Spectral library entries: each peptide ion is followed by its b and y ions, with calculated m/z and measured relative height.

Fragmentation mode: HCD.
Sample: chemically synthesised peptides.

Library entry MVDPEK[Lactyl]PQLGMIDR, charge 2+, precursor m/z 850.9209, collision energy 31
175.119 -> 24 <y1>
231.116 -> 12 <b2>
290.146 -> 4 <y2>
346.143 -> 12 <b3>
403.230 -> 4 <y3>
416.721 -> 1 <y7(2+)>
465.247 -> 6 <y8(2+)>
534.270 -> 11 <y4>
565.305 -> 10 <y9(2+)>
572.238 -> 4 <b5>
591.292 -> 14 <y5>
629.827 -> 1 <y10(2+)>
678.353 -> 22 <y11(2+)>
704.376 -> 6 <y6>
706.352 -> 1 <b12(2+)>
735.867 -> 1 <y12(2+)>
772.355 -> 5 <b6>
785.401 -> 2 <y13(2+)>
832.435 -> 4 <y7>
929.487 -> 100 <y8>
997.466 -> 1 <b8>
1110.550 -> 1 <b9>
1129.603 -> 11 <y9>
1167.571 -> 1 <b10>
1258.646 -> 6 <y10>
1355.699 -> 19 <y11>
1411.696 -> 1 <b12>
1470.726 -> 5 <y12>
1569.794 -> 1 <y13>

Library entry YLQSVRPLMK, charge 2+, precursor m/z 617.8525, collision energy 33
147.113 -> 21 <y1>
277.155 -> 22 <b2>
278.153 -> 12 <y2>
391.237 -> 1 <y3>
405.213 -> 5 <b3>
422.737 -> 1 <b7(2+)>
479.779 -> 19 <y8(2+)>
488.290 -> 9 <y4>
492.245 -> 1 <b4>
536.321 -> 17 <y9(2+)>
644.391 -> 13 <y5>
743.460 -> 11 <y6>
747.415 -> 7 <b6>
830.492 -> 63 <y7>
957.552 -> 12 <b8>
958.550 -> 100 <y8>
1071.634 -> 11 <y9>
1088.592 -> 10 <b9>

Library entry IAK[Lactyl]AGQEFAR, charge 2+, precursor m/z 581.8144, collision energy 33
175.119 -> 9 <y1>
185.128 -> 9 <b2>
246.156 -> 3 <y2>
385.245 -> 27 <b3>
393.224 -> 7 <y3>
456.282 -> 1 <b4>
489.754 -> 12 <y8(2+)>
522.267 -> 6 <y4>
525.272 -> 3 <y9(2+)>
650.326 -> 5 <y5>
707.347 -> 66 <y6>
778.384 -> 100 <y7>
978.500 -> 40 <y8>
1049.537 -> 22 <y9>

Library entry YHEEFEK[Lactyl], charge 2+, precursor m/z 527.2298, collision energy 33
110.071 -> 21 <Imm-H>
301.130 -> 70 <b2>
348.177 -> 4 <y2>
430.172 -> 17 <b3>
445.698 -> 100 <y6(2+)>
495.245 -> 5 <y3>
559.215 -> 7 <b4>
624.288 -> 14 <y4>
706.283 -> 6 <b5>
753.330 -> 53 <y5>
835.326 -> 2 <b6>
890.389 -> 15 <y6>

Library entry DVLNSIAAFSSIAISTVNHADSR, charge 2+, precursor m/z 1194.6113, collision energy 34
175.119 -> 53 <y1>
215.103 -> 40 <b2>
262.151 -> 100 <y2>
328.187 -> 33 <b3>
377.178 -> 13 <y3>
442.230 -> 23 <b4>
448.215 -> 18 <y4>
529.262 -> 40 <b5>
585.274 -> 13 <y5>
699.317 -> 34 <y6>
784.420 -> 17 <b8>
899.433 -> 23 <y8>
986.465 -> 65 <y9>
1099.549 -> 48 <y10>
1170.586 -> 76 <y11>
1283.670 -> 27 <y12>
1370.702 -> 26 <y13>
1457.734 -> 94 <y14>
1604.803 -> 48 <y15>
1675.840 -> 35 <y16>
1746.877 -> 54 <y17>

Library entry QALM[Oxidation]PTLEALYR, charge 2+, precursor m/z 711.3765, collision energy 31
175.119 -> 26 <y1>
200.103 -> 16 <b2>
313.187 -> 21 <b3>
338.182 -> 5 <y2>
433.243 -> 1 <y7(2+)>
451.266 -> 4 <y3>
460.222 -> 7 <b4>
481.769 -> 10 <y8(2+)>
522.303 -> 14 <y4>
555.287 -> 6 <y9(2+)>
611.829 -> 3 <y10(2+)>
651.346 -> 12 <y5>
658.323 -> 1 <b6>
764.430 -> 6 <y6>
900.450 -> 1 <b8>
962.531 -> 100 <y8>
1109.566 -> 8 <y9>
1222.650 -> 2 <y10>
1247.634 -> 1 <b11>
1293.687 -> 4 <y11>

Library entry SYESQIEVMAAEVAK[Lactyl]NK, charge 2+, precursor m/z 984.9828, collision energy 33
147.113 -> 100 <y1>
251.103 -> 17 <b2>
261.156 -> 12 <y2>
380.145 -> 8 <b3>
461.272 -> 13 <y3>
532.309 -> 13 <y4>
595.236 -> 6 <b5>
631.377 -> 11 <y5>
902.494 -> 8 <y8>
1261.646 -> 11 <y11>
1437.657 -> 14 <b13>

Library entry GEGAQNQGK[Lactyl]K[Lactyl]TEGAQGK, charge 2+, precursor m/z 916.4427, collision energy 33
147.113 -> 22 <y1>
187.071 -> 25 <b2>
204.134 -> 48 <y2>
244.093 -> 36 <b3>
315.130 -> 20 <b4>
332.193 -> 39 <y3>
403.230 -> 15 <y4>
443.188 -> 10 <b5>
460.251 -> 78 <y5>
557.231 -> 9 <b6>
589.294 -> 43 <y6>
685.290 -> 10 <b7>
690.342 -> 96 <y7>
890.458 -> 79 <y8>
1090.574 -> 22 <y9>
1147.595 -> 100 <y10>
1275.654 -> 21 <y11>
1389.697 -> 38 <y12>

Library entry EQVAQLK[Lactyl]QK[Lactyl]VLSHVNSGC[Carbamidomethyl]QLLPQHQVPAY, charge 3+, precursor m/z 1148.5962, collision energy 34
253.118 -> 9 <y2>
258.108 -> 100 <b2>
350.171 -> 68 <y3>
357.177 -> 32 <b3>
428.214 -> 13 <b4>
556.273 -> 6 <b5>
669.357 -> 9 <b6>
714.357 -> 19 <y6>
869.473 -> 11 <b7>
939.468 -> 45 <y8>

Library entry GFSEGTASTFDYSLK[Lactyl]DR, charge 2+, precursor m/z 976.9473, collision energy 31
175.119 -> 71 <y1>
205.097 -> 36 <b2>
290.146 -> 15 <y2>
292.129 -> 24 <b3>
478.193 -> 9 <b5>
490.262 -> 18 <y3>
558.272 -> 2 <y8(2+)>
579.241 -> 6 <b6>
603.346 -> 13 <y4>
650.278 -> 6 <b7>
687.830 -> 1 <y11(2+)>
690.378 -> 38 <y5>
737.310 -> 5 <b8>
832.378 -> 1 <b15(2+)>
838.358 -> 2 <b9>
853.441 -> 55 <y6>
968.468 -> 51 <y7>
985.426 -> 1 <b10>
1115.537 -> 47 <y8>
1216.584 -> 56 <y9>
1303.616 -> 100 <y10>
1374.654 -> 58 <y11>
1475.701 -> 17 <y12>
1532.723 -> 11 <y13>
1748.797 -> 3 <y15>

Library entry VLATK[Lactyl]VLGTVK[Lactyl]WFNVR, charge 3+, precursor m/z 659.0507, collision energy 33
175.119 -> 17 <y1>
213.160 -> 23 <b2>
274.187 -> 5 <y2>
284.197 -> 4 <b3>
293.184 -> 1 <b5(2+)>
342.718 -> 1 <b6(2+)>
385.245 -> 3 <b4>
388.230 -> 17 <y3>
399.260 -> 2 <b7(2+)>
461.251 -> 9 <y6(2+)>
510.785 -> 2 <y7(2+)>
535.299 -> 50 <y4>
585.361 -> 18 <b5>
684.429 -> 16 <b6>
721.378 -> 100 <y5>
797.513 -> 6 <b7>
854.535 -> 3 <b8>
921.494 -> 74 <y6>
955.582 -> 3 <b9>
1020.562 -> 13 <y7>
1121.610 -> 6 <y8>
1178.632 -> 21 <y9>
1291.716 -> 8 <y10>
1390.784 -> 3 <y11>